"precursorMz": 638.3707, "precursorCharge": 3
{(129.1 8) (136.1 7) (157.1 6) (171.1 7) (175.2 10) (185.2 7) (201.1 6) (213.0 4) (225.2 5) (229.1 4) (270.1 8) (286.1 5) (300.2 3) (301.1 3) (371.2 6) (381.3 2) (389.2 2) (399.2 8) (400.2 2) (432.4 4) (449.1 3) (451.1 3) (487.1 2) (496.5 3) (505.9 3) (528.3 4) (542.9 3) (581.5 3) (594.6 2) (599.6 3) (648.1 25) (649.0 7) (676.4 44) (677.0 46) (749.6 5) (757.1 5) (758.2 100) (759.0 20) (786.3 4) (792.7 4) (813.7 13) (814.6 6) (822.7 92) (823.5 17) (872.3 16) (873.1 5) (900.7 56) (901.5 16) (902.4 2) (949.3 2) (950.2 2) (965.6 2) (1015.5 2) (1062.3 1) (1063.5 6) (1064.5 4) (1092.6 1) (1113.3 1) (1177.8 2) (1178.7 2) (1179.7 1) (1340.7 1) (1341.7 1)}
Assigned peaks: 136.1 [immonium Y], 157.1 [y1-H2O+], 171.1 [b2+], 175.2 [y1+], 270.1 [b3+], 286.1 [y2-NH3+], 371.2 [a4+], 381.3 [b4-H2O+], 399.2 [b4+], 400.2 [b4+ M+1], 432.4 [y12+++], 528.3 [y9++], 599.6 [y11++], 648.1 [y12++], 676.4 [y13++], 758.2 [y14++], 813.7 [y15-H2O++], 822.7 [y15++], 872.3 [y16++], 900.7 [y17++]
Best match: LGVEYGPAAIREAGLLKR, very strong
Modified residues: none
Calculated monoisotopic mass: 1912.0894 Da
Precursor mass error: +0.4 ppm
Bonds covered: 9 of 17
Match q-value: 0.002
Protein match: Arginase-2, mitochondrial (Arg2, O08691)
Position in protein: 40-57
Protein's organism: Mus musculus
Neutral mass: 1912.090 Da
Order not fixed by the main ion series: I10-K17

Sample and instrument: The biological source of the sample is Mus musculus. The proteins were cleaved with trypsin. Note that fragmentation was by HCD. Fragment m/z values are accurate only to about 0.5.